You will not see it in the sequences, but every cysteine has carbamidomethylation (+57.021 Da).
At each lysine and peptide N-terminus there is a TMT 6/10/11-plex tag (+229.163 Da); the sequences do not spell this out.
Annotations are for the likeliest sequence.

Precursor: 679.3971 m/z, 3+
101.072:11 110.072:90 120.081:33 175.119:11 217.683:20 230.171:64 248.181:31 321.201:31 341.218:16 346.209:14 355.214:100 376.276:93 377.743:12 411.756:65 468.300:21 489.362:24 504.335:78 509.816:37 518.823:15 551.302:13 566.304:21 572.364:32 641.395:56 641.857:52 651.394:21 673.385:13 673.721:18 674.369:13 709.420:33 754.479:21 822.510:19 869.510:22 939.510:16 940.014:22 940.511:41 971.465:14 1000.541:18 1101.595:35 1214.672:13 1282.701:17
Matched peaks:
376.276,y1+
504.335,y2+
641.395,y3+
321.201,y3++
754.479,y4+
377.743,y4++
869.510,y5+
1000.541,y6+
1101.595,y7+
551.302,y7++
1214.672,y8+
572.364,b4+
709.420,b5+
355.214,b5++
822.510,b6+
411.756,b6++
468.300,b7++
518.823,b8++
1282.701,b10+
641.857,b10++
346.209,b5-H2O++
509.816,b8-H2O++
673.721,precursor-NH3+++
101.072,Q immonium
110.072,H immonium
230.171,whole tag
Suggested sequence: AGLTHLITMDLHQK
Confidence: 55%
Other contenders: AGLTHIITMDLHQK (prob. 40%)
Leucine and isoleucine cannot be told apart here.

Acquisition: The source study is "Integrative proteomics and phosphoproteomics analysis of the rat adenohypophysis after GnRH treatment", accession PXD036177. The specimen is from Rattus norvegicus. Sample details: material: adenohypophysis; multiplexed conditions: negative control and GnRH (gonadorelin) treated. Proteins were digested with trypsin. Instrument: Q Exactive HF (fragmentation by HCD).